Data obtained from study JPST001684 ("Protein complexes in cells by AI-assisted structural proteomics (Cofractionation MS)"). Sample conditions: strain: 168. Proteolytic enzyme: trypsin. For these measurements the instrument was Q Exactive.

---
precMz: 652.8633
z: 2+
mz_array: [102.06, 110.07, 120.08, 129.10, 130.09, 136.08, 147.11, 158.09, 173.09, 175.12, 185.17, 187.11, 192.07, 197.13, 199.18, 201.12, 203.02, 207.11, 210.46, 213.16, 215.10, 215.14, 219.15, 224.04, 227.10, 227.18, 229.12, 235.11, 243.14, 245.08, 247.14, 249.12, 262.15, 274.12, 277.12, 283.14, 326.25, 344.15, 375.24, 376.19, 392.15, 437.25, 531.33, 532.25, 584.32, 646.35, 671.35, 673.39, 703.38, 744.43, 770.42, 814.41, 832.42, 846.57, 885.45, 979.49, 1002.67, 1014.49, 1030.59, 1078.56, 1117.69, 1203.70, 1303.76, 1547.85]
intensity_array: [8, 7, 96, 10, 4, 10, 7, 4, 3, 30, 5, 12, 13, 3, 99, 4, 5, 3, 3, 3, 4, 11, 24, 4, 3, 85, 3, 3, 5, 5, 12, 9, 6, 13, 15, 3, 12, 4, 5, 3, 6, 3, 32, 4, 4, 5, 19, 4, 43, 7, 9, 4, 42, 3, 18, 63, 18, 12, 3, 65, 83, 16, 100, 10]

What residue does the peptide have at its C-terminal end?
R (arginine).

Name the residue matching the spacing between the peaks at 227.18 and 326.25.
The interval measures 99.07 and matches valine (V), residue mass 99.07.

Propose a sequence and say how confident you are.
1. LIVFEGN(deam)GVISR (prob. 99%)

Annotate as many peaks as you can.
mz,ion
102.06,immonium E
120.08,immonium F
158.09,y1-NH3
175.12,y1
185.17,int IV-CO
199.18,a2
201.12,int IS
213.16,int IV
219.15,int VF-CO
227.18,b2
247.14,int VF
249.12,int FE-CO
262.15,y2
277.12,int FE
326.25,b3
375.24,y3
376.19,int VFE
531.33,y5
646.35,y6
703.38,y7
814.41,b8-NH3
832.42,y8
979.49,y9
1078.56,y10

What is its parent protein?
Uncharacterized ABC transporter ATP-binding protein YfmR (yfmR, O06476), residues 507 to 518.

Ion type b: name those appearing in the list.
b2 and b3.

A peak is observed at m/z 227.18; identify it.
Assignment for m/z 227.18: b2, i.e. the first 2 residues (LI), charge 1+.